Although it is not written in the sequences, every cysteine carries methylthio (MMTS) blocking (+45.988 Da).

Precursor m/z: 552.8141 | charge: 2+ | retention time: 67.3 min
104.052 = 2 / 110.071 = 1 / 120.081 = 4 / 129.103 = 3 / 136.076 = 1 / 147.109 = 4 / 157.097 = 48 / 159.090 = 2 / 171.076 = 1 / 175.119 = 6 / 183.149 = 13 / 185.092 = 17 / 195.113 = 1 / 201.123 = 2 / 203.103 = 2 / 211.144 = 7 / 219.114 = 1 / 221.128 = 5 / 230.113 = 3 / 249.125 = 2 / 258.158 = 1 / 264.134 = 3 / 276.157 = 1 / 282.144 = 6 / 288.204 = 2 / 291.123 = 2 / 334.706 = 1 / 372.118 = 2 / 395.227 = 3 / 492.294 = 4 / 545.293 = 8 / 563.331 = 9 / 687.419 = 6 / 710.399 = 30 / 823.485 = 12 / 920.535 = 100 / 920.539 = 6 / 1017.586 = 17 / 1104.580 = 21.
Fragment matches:
- imm. F, 120.081
- a2, 157.097
- y1, 175.119
- internal-PI-CO, 183.149
- b2, 185.092
- internal-PP, 195.113
- internal-PI, 211.144
- internal-FA, 219.114
- b3-H2O, 264.134
- b3, 282.144
- b4, 395.227
- y4, 492.294
- y5, 563.331
- y6, 710.399
- y7, 823.485
- y8, 920.535
- y9, 1017.586
Best candidate: SPPIFAFVAR (near certain)
Modifications: none
Precursor mass error: +0.8 ppm
Termini: one end was not made by the enzyme
Residues the ladder does not order: F7-A9

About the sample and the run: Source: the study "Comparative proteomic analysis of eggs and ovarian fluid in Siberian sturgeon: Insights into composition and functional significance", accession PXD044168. The sample was sourced from Acipenser baerii. Comparative proteomic study of eggs and ovarian fluid collected from the same five hormonally stimulated Siberian sturgeon females in the spawning season. The aim was to characterise the protein composition of both materials and identify differentially abundant proteins and their functions. Cleavage enzyme: trypsin. MS/MS acquired on Orbitrap Exploris 480.